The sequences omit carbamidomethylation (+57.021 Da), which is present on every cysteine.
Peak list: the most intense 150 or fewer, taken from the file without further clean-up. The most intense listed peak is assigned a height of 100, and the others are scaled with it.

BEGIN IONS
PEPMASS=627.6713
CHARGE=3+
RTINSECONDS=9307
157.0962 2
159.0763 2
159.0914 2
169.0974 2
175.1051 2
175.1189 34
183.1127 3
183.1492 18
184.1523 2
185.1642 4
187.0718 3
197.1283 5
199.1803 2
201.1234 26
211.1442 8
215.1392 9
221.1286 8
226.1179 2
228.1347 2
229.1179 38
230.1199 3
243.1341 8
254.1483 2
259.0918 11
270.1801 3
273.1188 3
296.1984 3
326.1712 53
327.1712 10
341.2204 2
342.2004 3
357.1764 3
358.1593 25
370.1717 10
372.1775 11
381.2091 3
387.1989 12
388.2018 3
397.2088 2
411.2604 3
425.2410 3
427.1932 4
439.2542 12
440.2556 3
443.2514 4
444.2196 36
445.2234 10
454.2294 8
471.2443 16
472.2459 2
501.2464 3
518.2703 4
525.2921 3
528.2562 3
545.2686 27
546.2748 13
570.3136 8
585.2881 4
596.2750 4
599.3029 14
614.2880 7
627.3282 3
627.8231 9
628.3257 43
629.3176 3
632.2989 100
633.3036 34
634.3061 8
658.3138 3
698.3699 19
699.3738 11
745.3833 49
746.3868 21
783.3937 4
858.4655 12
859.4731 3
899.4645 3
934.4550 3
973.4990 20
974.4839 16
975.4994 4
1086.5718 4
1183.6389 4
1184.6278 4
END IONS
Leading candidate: VEELVGAPIDIISTGPDR
Reliability: 0.99
Runners-up: none
Mods: none | Molecular formula: C82H137N21O29 | Precursor mass error: +1.6 ppm | Share of listed intensity explained: 80% | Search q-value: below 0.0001 | From protein: Adenylosuccinate synthetase (purA, Q9HUM6) | Protein positions: 402-419 | Organism: Pseudomonas aeruginosa | Neutral mass: 1879.992 Da | Residues the ladder does not order: V1-E2, G6-A7, P16-D17
Explained peaks: 632.2989 (y6+) | 326.1712 (internal PID) | 745.3833 (y7+) | 229.1179 (b2+) | 444.2196 (y4+) | 633.3036 (y6+ M+1) | 175.1189 (y1+) | 545.2686 (y5+) | 201.1234 (a2+) | 358.1593 (b3+) | 746.3868 (y7+ M+1) | 973.4990 (y9+) | 698.3699 (b7+) | 183.1492 (internal PI-CO) | 471.2443 (b4+) | 546.2748 (y5+ M+1) | 387.1989 (y3+) | 858.4655 (y8+) | 439.2542 (internal PIDI) | 259.0918 (internal EE) | 372.1775 (internal EEL) | 699.3738 (b7+ M+1) | 370.1717 (y3-NH3+) | 445.2234 (y4+ M+1) | 327.1712 (internal PID M+1) | 215.1392 (internal EL-CO) | 634.3061 (y6+ M+2) | 570.3136 (b5+) | 211.1442 (internal PI) | 243.1341 (internal EL) | 614.2880 (y6-H2O+) | 1183.6389 (y11+) | 1086.5718 (y10+) | 427.1932 (y4-NH3+) | 443.2514 (a4+) | 230.1199 (b2+ M+1) | 342.2004 (internal ELV) | 859.4731 (y8+ M+1) | 273.1188 (y2-NH3+) | 270.1801 (internal LVG) | 440.2556 (internal PIDI M+1) | 388.2018 (y3+ M+1) | 472.2459 (b4+ M+1) | 228.1347 (internal VGA) | 397.2088 (internal APID) | 184.1523 (internal PI-CO M+1) | 341.2204 (internal LVGA) | 169.0974 (internal AP) | 226.1179 (internal GAP) | 159.0763 (internal TG) | 157.0962 (internal VG)

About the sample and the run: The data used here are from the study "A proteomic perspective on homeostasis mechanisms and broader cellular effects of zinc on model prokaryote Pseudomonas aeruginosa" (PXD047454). Source organism: Pseudomonas aeruginosa PAO1. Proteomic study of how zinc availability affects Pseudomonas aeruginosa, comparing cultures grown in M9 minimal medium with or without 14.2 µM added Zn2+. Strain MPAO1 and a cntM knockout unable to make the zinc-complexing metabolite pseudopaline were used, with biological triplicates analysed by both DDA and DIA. Experimental condition: material: cells; medium: M9 minimal medium; time: 16 h (mid-log phase). The peptides result from digestion with trypsin. These spectra were measured on Q Exactive.